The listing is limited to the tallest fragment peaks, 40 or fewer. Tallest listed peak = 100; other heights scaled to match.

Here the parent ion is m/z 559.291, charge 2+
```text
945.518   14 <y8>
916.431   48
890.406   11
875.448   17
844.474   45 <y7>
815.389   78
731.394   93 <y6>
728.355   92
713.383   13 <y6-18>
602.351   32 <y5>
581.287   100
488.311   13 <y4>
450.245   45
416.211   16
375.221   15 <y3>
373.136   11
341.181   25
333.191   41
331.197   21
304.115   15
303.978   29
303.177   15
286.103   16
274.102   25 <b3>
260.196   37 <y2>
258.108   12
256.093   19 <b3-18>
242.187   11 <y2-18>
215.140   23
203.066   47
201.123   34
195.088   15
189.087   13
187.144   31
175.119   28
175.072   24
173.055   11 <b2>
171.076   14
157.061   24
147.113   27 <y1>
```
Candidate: GDTLENLDIK (99%)
Elemental formula: C47H80N12O19
Calculated mass: 1116.5663 Da
Backbone bonds with an ion: 8 of 9
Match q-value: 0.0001
From protein: Protein phosphatase 1 regulatory subunit 9A (PPP1R9A, A0A3Q1LTT3)
Position in protein: 869-878
Observed mass: 1116.567 Da
Residues whose order the peaks leave open: G1-D2

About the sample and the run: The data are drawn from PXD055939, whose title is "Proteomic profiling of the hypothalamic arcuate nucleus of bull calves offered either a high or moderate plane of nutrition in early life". Origin (species): Bos taurus. The study asks how a high versus moderate plane of nutrition from 2 to 12 weeks of age affects the proteome of the hypothalamic arcuate nucleus in dairy bull calves, in the context of earlier reproductive development. Arcuate nucleus tissue was collected at 12 weeks of age from calves in both diet groups and analysed by label-free proteomics, alongside miRNA and mRNA sequencing. Conditions of this sample: material: hypothalamic arcuate nucleus. The proteins were cleaved with trypsin. Acquired on Q Exactive HF with HCD.